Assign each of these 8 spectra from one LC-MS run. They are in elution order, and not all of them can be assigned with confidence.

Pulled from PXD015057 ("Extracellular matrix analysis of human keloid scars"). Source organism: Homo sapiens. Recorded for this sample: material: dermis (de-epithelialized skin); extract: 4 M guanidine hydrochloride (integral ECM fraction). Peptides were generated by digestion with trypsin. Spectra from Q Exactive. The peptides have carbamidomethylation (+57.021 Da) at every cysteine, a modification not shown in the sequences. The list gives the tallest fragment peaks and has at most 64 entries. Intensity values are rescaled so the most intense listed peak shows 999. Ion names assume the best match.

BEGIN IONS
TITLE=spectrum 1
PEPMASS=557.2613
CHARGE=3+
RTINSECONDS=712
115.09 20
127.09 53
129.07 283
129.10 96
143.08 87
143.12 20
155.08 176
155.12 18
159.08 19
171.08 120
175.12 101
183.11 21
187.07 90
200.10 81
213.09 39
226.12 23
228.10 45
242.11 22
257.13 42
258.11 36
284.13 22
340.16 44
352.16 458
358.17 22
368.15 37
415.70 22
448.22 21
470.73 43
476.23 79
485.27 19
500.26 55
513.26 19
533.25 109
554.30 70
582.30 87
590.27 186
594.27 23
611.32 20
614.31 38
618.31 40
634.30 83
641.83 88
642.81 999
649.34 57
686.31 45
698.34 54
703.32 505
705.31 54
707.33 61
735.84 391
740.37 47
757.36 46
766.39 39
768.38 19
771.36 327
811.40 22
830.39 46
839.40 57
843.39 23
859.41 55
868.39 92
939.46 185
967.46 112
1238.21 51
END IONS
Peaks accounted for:
- 175.12: y1 +R
- 476.23: y4 +P[Oxidation]GM
- 533.25: y5 +G
- 590.27: y6 +G
- 703.32: y7 +P[Oxidation]
- 352.16: y7^2
- 859.41: y9 +GV
- 642.81: y13^2
- 707.33: y14^2 +E
- 735.84: y15^2 +G
- 771.36: y16^2 +A
- 129.07: b2 +GA
- 200.10: b3 +A
- 257.13: b4 +G
- 868.39: b10
- 967.46: b11 +V
- 634.30: y13-NH3^2
- 368.15: b5-H2O
- 340.16: b8-NH3^2
- 939.46: a11
- 115.09: AA-CO internal
- 127.09: PG-CO internal
- 143.08: AA internal
- 155.08: PG internal
- 159.08: GE-CO internal
- 171.08: P[Oxidation]G internal
- 187.07: GE internal
- 228.10: P[Oxidation]GG internal
- 258.11: AGE internal
- 284.13: GEP internal
- 582.30: PGRDGV internal
Likeliest peptide: GAAGEPGRDGVP[Oxidation]GGP[Oxidation]GMR
Confidence in the match: fair
Other possibilities: n/a
Observed mass: 1668.762 Da

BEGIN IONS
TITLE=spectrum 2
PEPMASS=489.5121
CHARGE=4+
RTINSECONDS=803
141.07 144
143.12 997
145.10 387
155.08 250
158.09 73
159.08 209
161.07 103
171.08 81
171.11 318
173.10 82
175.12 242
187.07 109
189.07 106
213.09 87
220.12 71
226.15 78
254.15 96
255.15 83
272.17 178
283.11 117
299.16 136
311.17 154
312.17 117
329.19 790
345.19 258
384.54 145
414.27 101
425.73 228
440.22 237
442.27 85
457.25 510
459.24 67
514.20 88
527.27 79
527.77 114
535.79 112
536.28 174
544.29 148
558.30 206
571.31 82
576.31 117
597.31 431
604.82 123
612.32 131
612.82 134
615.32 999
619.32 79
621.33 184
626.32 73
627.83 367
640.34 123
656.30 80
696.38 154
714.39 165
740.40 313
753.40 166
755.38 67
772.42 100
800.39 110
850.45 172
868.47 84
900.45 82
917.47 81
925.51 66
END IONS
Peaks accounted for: no assignments
Likeliest peptide: none found
Observed mass: 1954.019 Da

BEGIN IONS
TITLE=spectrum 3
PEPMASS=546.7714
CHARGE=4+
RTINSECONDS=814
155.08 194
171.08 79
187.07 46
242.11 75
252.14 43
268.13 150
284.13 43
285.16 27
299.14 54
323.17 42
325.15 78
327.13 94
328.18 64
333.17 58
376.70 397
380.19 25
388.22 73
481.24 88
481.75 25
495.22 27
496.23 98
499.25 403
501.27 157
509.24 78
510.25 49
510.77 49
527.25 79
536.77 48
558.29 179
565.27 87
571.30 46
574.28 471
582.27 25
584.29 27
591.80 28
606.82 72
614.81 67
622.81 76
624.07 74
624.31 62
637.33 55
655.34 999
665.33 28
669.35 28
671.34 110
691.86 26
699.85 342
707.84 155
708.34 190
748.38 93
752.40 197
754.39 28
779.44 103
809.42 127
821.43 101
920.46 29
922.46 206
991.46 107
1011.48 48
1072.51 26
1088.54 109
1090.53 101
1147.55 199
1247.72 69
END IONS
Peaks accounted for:
- 333.17: y3 +GEK
- 501.27: y5 +PA
- 558.29: y6 +G
- 655.34: y7 +P
- 328.18: y7^2
- 752.40: y8 +P
- 376.70: y8^2
- 809.42: y9 +G
- 922.46: y10 +P[Oxidation]
- 510.25: y11^2 +P
- 920.46: y20^2
- 187.07: b2 +GE
- 637.33: y7-H2O
- 327.13: b4-H2O
- 495.22: b6-H2O
- 708.34: b8-H2O
- 991.46: b11-H2O
- 496.23: b11-H2O^2
- 1090.53: b12-H2O
- 1147.55: b13-H2O
- 574.28: b13-H2O^2
- 622.81: b14-H2O^2
- 707.84: b16-H2O^2
- 155.08: GP internal
- 171.08: P[Oxidation]G internal
- 252.14: GPP internal
- 268.13: GPP[Oxidation] internal
- 284.13: PGE internal
- 323.17: PGPA internal
- 325.15: GPP[Oxidation]G internal
- 380.19: PGPAG internal
- 509.24: PGPAGE internal
Likeliest peptide: GETGPAGRPGEVGPP[Oxidation]GPPGPAGEK
Confidence in the match: speculative
Other possibilities: n/a
Observed mass: 2183.056 Da

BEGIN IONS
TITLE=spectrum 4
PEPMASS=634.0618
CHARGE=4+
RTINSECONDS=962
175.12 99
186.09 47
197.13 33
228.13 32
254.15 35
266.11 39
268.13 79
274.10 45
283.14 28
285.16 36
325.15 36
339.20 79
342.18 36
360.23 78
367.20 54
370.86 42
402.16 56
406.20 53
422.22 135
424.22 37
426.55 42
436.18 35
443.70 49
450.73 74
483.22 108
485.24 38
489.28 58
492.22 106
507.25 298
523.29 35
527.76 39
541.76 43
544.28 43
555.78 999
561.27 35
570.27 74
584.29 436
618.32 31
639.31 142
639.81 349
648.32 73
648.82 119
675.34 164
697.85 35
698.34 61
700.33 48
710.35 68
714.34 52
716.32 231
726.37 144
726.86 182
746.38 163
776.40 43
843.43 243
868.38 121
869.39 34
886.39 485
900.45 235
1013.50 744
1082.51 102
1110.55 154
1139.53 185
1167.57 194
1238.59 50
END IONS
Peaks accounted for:
- 175.12: y1 +R
- 360.23: y3 +GK
- 489.28: y4 +E
- 618.32: y5 +E
- 675.34: y6 +G
- 746.38: y7 +A
- 843.43: y8 +P
- 422.22: y8^2
- 900.45: y9 +G
- 450.73: y9^2
- 1013.50: y10 +P[Oxidation]
- 507.25: y10^2
- 1110.55: y11 +P
- 555.78: y11^2
- 370.86: y11^3
- 1167.57: y12 +G
- 584.29: y12^2
- 648.32: y13^2 +Q
- 697.85: y14^2 +V
- 726.37: y15^2 +G
- 274.10: b3 +GDT
- 402.16: b5 +GA
- 716.32: b8 +KGE
- 886.39: b10 +P[Oxidation]G
- 443.70: b10^2
- 492.22: b11^2 +P
- 1082.51: b12 +V
- 541.76: b12^2
- 1139.53: b13 +G
- 570.27: b13^2
- 1238.59: b14 +V
- 639.31: y13-H2O^2
- 639.81: y13-NH3^2
- 868.38: b10-H2O
- 483.22: b11-H2O^2
- 561.27: b13-H2O^2
- 186.09: QG internal
- 197.13: PV internal
- 228.13: VQ internal
- 254.15: GPV internal
- 268.13: P[Oxidation]GP internal
- 283.14: QGP internal
- 285.16: GVQ internal
- 325.15: GPP[Oxidation]G internal
- 342.18: GVQG internal
- 367.20: P[Oxidation]GPV internal
- 424.22: P[Oxidation]GPVG internal
- 523.29: P[Oxidation]GPVGV internal
- 726.86: y15^2 isotope
Likeliest peptide: GDTGAKGEP[Oxidation]GPVGVQGPP[Oxidation]GPAGEEGKR
Confidence in the match: fair
Other possibilities: n/a
Observed mass: 2532.218 Da

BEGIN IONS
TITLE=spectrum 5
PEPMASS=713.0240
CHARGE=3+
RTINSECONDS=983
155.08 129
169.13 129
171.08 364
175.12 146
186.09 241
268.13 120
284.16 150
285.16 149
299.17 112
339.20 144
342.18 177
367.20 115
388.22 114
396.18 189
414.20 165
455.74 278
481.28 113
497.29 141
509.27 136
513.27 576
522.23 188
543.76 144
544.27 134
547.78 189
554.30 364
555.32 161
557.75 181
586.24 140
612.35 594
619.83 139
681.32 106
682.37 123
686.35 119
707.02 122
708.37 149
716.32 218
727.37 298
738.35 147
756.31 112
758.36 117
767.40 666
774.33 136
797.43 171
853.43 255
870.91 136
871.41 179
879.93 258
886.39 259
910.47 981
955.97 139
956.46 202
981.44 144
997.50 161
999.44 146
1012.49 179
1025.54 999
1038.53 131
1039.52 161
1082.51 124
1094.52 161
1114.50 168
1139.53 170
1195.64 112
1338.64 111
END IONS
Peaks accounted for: no assignments
Likeliest peptide: no confident match
Observed mass: 2136.050 Da

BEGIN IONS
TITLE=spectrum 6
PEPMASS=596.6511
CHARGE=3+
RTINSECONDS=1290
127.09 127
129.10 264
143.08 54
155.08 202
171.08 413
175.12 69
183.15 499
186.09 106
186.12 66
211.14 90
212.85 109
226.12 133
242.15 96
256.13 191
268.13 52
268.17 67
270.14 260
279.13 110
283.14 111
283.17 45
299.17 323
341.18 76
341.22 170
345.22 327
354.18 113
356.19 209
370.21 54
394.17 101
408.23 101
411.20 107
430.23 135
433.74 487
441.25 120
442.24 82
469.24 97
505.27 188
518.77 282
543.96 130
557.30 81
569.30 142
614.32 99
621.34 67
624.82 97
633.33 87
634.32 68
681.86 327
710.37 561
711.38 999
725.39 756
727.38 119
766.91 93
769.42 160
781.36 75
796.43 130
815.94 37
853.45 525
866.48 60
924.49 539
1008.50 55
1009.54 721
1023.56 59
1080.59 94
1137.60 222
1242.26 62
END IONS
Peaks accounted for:
- 175.12: y1 +R
- 345.22: y3 +GL
- 557.30: y5 +PD
- 614.32: y6 +G
- 711.38: y7 +P
- 356.19: y7^2
- 1009.54: y10 +P[Oxidation]GK
- 505.27: y10^2
- 1080.59: y11 +A
- 1137.60: y12 +G
- 569.30: y12^2
- 633.33: y13^2 +Q
- 681.86: y14^2 +P
- 710.37: y15^2 +G
- 766.91: y16^2 +I
- 256.13: b3 +TGP
- 442.24: y4-H2O
- 624.82: y13-NH3^2
- 408.23: b5-H2O
- 634.32: b7-NH3
- 268.17: GPI internal
- 283.14: GPQ internal
- 283.17: GKP internal
- 299.17: P[Oxidation]GK internal
- 354.18: PQGA internal
Likeliest peptide: TGPIGPQGAP[Oxidation]GKPGPDGLR
Confidence in the match: fair
Other possibilities: n/a
Observed mass: 1786.931 Da

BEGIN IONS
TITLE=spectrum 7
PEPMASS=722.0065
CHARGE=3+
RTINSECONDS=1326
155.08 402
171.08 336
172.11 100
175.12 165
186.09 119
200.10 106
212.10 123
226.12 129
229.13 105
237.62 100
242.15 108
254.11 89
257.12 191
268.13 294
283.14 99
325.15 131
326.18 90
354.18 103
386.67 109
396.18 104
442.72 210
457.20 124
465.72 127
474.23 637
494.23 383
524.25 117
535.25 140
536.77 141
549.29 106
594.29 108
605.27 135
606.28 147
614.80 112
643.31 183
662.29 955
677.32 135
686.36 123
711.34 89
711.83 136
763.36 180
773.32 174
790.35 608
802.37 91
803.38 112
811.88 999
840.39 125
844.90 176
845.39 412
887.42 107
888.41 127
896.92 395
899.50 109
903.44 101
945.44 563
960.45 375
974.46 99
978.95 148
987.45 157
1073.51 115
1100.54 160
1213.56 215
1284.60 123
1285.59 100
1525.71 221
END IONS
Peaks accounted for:
- 175.12: y1 +R
- 474.23: y4 +P[Oxidation]GE
- 237.62: y4^2
- 605.27: y5 +M
- 662.29: y6 +G
- 790.35: y7 +Q
- 903.44: y8 +L
- 960.45: y9 +G
- 1073.51: y10 +P[Oxidation]
- 200.10: b3 +GAA
- 257.12: b4 +G
- 354.18: b5 +P
- 524.25: b7 +P[Oxidation]G
- 457.20: y4-NH3
- 773.32: y7-NH3
- 386.67: y7-H2O^2
- 1213.56: y12-H2O
- 1284.60: y13-H2O
- 1285.59: y13-NH3
- 1525.71: y16-H2O
- 763.36: y16-H2O^2
- 811.88: y17-H2O^2
- 840.39: y18-H2O^2
- 896.92: y19-H2O^2
- 945.44: y20-H2O^2
- 974.46: y21-NH3^2
- 172.11: a3
- 229.13: a4
- 326.18: a5
- 155.08: GP internal
- 171.08: P[Oxidation]G internal
- 186.09: QG internal
- 226.12: AGP internal
- 242.15: LQ internal
- 268.13: GPP[Oxidation] internal
- 325.15: GPP[Oxidation]G internal
- 535.25: PP[Oxidation]GPP[Oxidation]G internal
Likeliest peptide: GAAGPP[Oxidation]GPP[Oxidation]GAAGTP[Oxidation]GLQGMP[Oxidation]GER
Confidence in the match: speculative
Other possibilities: n/a
Observed mass: 2162.998 Da

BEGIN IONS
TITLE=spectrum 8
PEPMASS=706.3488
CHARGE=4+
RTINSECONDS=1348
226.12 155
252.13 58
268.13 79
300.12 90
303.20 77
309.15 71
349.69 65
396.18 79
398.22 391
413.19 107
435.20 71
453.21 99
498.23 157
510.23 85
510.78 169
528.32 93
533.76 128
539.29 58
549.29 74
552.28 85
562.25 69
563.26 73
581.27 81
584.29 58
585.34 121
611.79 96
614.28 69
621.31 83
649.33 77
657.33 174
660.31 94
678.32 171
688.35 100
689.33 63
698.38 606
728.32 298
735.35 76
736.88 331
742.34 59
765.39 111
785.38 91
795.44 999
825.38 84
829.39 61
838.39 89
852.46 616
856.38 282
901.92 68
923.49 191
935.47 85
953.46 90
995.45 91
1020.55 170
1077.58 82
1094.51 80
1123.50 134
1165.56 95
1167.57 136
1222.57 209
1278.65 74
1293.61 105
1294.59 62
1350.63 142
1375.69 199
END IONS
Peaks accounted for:
- 303.20: y3 +GVK
- 528.32: y5 +PQ
- 585.34: y6 +G
- 698.38: y7 +P[Oxidation]
- 349.69: y7^2
- 795.44: y8 +P
- 398.22: y8^2
- 852.46: y9 +G
- 923.49: y10 +A
- 1020.55: y11 +P
- 510.78: y11^2
- 1077.58: y12 +G
- 539.29: y12^2
- 1278.65: y15 +GGS
- 1375.69: y16 +P
- 688.35: y16^2
- 736.88: y17^2 +P
- 765.39: y18^2 +G
- 935.47: y22^2
- 742.34: b8
- 856.38: b10 +GG
- 1123.50: b13 +PP[Oxidation]G
- 562.25: b13^2
- 1222.57: b14 +V
- 611.79: b14^2
- 1293.61: b15 +A
- 1350.63: b16 +G
- 901.92: b22^2
- 226.12: PQ internal
- 252.13: GPP internal
- 268.13: GPP[Oxidation] internal
- 300.12: P[Oxidation]GE internal
- 309.15: GPPG internal
- 396.18: P[Oxidation]GPQ internal
- 453.21: P[Oxidation]GPQG internal
- 552.28: P[Oxidation]GPQGV internal
- 614.28: P[Oxidation]GEKGE internal
Likeliest peptide: GAP[Oxidation]GEKGEGGPP[Oxidation]GVAGPPGGSGPAGPP[Oxidation]GPQGVK
Confidence in the match: tentative
Other possibilities: n/a
Observed mass: 2821.366 Da